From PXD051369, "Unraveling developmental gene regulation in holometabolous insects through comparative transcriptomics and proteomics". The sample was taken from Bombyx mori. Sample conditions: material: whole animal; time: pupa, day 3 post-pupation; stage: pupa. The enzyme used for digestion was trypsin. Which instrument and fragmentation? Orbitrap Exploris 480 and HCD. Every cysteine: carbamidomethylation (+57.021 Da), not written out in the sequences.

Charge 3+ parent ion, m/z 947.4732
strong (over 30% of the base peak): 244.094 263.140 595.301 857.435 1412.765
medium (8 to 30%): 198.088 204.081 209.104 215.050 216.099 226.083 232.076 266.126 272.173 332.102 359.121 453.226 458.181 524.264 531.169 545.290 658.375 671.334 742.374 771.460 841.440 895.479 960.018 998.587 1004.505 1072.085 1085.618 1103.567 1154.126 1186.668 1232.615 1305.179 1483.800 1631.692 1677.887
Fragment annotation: 272.173 y2; 545.290 y4; 658.375 y5; 771.460 y6; 998.587 y9; 1085.618 y10; 1186.668 y11; 1412.765 y13; 1483.800 y14; 1677.887 y16; 960.018 y18^2; 1154.126 y21^2; 1305.179 y24^2; 232.076 b2; 1072.085 y20-NH3^2; 204.081 a2; 209.104 HA internal; 266.126 GHA internal; 332.102 CGN internal
Putative peptide: ACGNMFQLLQGHAPETSGGLLICLPR
Certainty: confident
PTMs: only the fixed ones
Calculated mass: 2839.3932 Da
Mass error: +1.6 ppm
Matched intensity: 46%
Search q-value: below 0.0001
Observed mass: 2839.398 Da